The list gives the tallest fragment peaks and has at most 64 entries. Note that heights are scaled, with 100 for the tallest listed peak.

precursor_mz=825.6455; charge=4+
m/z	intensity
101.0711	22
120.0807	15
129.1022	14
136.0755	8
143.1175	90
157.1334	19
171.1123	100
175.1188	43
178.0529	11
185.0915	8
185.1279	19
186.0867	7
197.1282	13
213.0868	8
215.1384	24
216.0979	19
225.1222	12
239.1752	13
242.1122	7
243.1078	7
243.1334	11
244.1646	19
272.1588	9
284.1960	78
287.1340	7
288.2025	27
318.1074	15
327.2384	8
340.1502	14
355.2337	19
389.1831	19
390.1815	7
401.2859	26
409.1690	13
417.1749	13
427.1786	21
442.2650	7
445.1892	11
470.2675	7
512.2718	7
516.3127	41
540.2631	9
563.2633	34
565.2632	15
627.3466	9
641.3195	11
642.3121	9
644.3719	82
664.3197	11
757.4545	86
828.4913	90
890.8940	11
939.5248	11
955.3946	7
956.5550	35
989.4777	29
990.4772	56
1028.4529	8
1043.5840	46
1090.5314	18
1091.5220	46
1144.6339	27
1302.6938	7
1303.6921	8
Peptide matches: {"AVLASMDNENM[Oxidation]HTPDIGGQGTTSQAIQDIIR": "55%", "AVLASM[Oxidation]DNENMHTPDIGGQGTTSQAIQDIIR": "45%"}
Positional isomers that this scan does not fully resolve.
Organism: Mus musculus; Neutral mass: 3298.553 Da
Assignments (first sequence): 101.0711 -> Imm-Q, 143.1175 -> a2, 157.1334 -> internal LA-CO, 171.1123 -> b2, 175.1188 -> y1, 185.0915 -> internal PD-CO, 185.1279 -> internal LA, 186.0867 -> internal GQ, 213.0868 -> internal PD, 216.0979 -> internal SQ, 243.1078 -> internal GGQ, 272.1588 -> internal LAS, 284.1960 -> b3, 287.1340 -> internal QGT, 288.2025 -> y2, 327.2384 -> a4, 355.2337 -> b4, 401.2859 -> y3, 442.2650 -> b5, 470.2675 -> y8-NH3^2+, 516.3127 -> y4, 627.3466 -> y5-NH3, 644.3719 -> y5, 757.4545 -> y6, 828.4913 -> y7, 939.5248 -> y8-NH3, 956.5550 -> y8, 1043.5840 -> y9, 1144.6339 -> y10, 1302.6938 -> y12, 1303.6921 -> y12 M+1

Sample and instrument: The study's record names Homo sapiens and Mus musculus. Experimental condition: material: heart; time: adult (90 days); extract: mitochondria-enriched protein extract. Proteolytic enzyme: trypsin. The measurements were made on Q Exactive.